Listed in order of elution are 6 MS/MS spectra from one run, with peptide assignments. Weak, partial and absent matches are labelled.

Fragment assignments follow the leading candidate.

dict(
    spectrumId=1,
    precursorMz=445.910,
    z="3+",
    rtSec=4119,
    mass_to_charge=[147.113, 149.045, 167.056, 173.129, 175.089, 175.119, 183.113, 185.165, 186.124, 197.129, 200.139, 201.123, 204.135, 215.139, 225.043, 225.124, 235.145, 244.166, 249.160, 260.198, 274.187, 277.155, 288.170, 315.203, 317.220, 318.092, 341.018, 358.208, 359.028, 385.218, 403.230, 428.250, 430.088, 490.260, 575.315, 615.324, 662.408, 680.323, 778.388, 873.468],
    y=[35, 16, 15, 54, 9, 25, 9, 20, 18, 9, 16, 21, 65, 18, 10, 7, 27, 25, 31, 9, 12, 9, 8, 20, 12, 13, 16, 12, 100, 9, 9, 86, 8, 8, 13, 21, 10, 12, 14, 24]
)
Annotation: {"y1": 147.11, "y2-H2O": 200.14, "y2-NH3": 201.12, "a2": 235.15, "y3": 315.20, "y8": 873.47}
Best candidate: VYSLSDDLKPAK
Probability correct: 0.90
Lower-ranked matches: none found
PTMs: none; Explained intensity: 17%; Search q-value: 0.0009; Measured neutral mass: 1334.708 Da

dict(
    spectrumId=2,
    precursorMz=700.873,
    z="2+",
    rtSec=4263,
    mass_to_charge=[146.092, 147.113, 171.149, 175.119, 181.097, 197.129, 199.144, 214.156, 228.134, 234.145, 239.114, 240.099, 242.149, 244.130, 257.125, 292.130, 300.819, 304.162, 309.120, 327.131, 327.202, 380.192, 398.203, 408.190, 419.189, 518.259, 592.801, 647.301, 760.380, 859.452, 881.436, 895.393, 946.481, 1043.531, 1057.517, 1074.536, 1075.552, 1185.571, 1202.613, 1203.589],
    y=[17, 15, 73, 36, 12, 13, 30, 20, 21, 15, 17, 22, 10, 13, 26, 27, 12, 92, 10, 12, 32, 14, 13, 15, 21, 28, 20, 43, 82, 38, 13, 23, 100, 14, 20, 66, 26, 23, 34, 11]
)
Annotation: {"a2": 171.15, "y1": 175.12, "b2": 199.14, "VQ internal": 228.13, "QQ internal": 257.13, "y2": 304.16, "b3": 327.20, "y3": 419.19, "y4": 518.26, "y10-H2O^2": 592.80, "y5": 647.30, "y6": 760.38, "y7": 859.45, "y8": 946.48, "y9-NH3": 1057.52, "y9": 1074.54, "y10-NH3": 1185.57, "y10": 1202.61}
Best candidate: VVQQSVLEVDER
Probability correct: 0.99
Lower-ranked matches: none found
PTMs: none; Explained intensity: 70%; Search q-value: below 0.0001; Measured neutral mass: 1399.731 Da

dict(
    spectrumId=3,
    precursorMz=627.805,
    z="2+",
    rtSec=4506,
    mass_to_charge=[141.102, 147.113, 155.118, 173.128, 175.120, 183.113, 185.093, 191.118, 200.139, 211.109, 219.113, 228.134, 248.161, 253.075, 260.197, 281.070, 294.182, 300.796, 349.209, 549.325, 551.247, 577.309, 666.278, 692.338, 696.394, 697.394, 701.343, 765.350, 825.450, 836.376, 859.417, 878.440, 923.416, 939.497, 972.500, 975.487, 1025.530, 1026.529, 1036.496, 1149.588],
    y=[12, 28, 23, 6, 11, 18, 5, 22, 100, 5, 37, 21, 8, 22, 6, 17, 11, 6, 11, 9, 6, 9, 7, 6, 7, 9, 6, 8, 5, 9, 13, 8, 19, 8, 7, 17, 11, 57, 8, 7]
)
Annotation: {"y1": 147.11, "a2": 191.12, "b2": 219.11, "y4": 551.25, "y5": 666.28, "y6-CH4SO": 701.34, "y6": 765.35, "y7": 836.38, "y8-CH4SO": 859.42, "y8": 923.42, "y9-CH4SO": 972.50, "y9": 1036.50}
Best candidate: FALSAVDM(+15.99)EQK
Probability correct: 0.99
Lower-ranked matches: none found
PTMs: oxidation on M8; Explained intensity: 28%; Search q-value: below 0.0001; Measured neutral mass: 1253.595 Da

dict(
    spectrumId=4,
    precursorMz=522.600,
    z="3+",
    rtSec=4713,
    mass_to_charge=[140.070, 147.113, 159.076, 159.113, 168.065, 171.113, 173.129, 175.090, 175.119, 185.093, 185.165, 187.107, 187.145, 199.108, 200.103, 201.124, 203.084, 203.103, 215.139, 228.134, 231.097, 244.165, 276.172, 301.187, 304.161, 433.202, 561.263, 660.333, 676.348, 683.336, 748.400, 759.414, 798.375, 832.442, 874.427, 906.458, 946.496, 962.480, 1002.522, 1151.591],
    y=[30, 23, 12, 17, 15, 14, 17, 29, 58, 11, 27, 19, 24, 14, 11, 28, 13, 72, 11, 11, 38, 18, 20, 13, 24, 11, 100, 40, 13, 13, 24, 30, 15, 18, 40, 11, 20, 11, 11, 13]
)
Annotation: {"SV-CO internal": 159.11, "y1": 175.12, "SV internal": 187.11, "a2": 203.10, "VGA internal": 228.13, "b2": 231.10, "FK internal": 276.17, "y2": 304.16, "y3": 433.20, "y5": 561.26, "y6": 660.33, "y8": 874.43, "b8": 906.46, "y9": 1002.52}
Best candidate: TESVFKDVVGAEER
Probability correct: 0.99
Lower-ranked matches: none found
PTMs: none; Explained intensity: 50%; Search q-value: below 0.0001; Measured neutral mass: 1564.778 Da

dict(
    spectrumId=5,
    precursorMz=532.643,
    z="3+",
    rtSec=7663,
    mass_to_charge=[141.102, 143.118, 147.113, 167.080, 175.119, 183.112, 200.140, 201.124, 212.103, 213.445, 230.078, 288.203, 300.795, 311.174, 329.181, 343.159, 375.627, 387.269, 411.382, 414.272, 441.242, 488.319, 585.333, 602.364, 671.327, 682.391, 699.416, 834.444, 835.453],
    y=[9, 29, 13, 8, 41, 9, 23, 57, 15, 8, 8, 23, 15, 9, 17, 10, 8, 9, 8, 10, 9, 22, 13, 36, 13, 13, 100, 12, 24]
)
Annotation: {"y1": 175.12, "TV-H2O internal": 183.11, "TV internal": 201.12, "PN internal": 212.10, "DGG internal": 230.08, "y2": 288.20, "b3-H2O": 311.17, "b3": 329.18, "LDGG internal": 343.16, "y3": 387.27, "y4": 488.32, "y5-NH3": 585.33, "y5": 602.36, "y6-NH3": 682.39, "y6": 699.42}
Best candidate: LTNILDGGLPNTVLR
Probability correct: 0.99
Lower-ranked matches: none found
PTMs: none; Explained intensity: 67%; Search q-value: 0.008; Measured neutral mass: 1594.907 Da

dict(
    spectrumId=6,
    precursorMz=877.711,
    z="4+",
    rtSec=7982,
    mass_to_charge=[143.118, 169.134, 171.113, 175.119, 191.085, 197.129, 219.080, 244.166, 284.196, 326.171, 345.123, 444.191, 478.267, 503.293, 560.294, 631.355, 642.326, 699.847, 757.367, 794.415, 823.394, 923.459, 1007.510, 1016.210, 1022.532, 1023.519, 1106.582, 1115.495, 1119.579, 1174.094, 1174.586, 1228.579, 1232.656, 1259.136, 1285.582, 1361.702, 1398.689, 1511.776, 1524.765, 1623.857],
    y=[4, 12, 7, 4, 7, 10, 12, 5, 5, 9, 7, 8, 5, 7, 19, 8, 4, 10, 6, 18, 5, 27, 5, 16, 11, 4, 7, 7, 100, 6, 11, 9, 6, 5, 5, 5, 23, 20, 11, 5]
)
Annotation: {"a2": 191.09, "b2": 219.08, "y2": 244.17, "b4-H2O": 345.12, "b5-H2O": 444.19, "y27^3": 1016.21, "b23^2": 1259.14, "b30-H2O^2": 1623.86}
Best candidate: M(+15.99)AGSVPPALQLEDLTTLEERHPDLVVEVAHPK
Probability correct: 0.60
Lower-ranked matches: other, 0.40
Measured neutral mass: 3506.815 Da

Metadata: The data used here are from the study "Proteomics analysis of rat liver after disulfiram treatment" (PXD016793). Biological source: Rattus norvegicus. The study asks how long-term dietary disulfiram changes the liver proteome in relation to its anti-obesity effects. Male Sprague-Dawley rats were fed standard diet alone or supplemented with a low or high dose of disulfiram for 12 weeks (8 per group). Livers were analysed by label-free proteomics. Sample details: strain: Sprague-Dawley; material: liver; treatment: none (standard diet alone); dose: 0 mg/kg body weight; medium: standard diet; time: 12 weeks. Digestion of the proteins employed trypsin. Mass spectrometer: Q Exactive. Fragmentation method: HCD.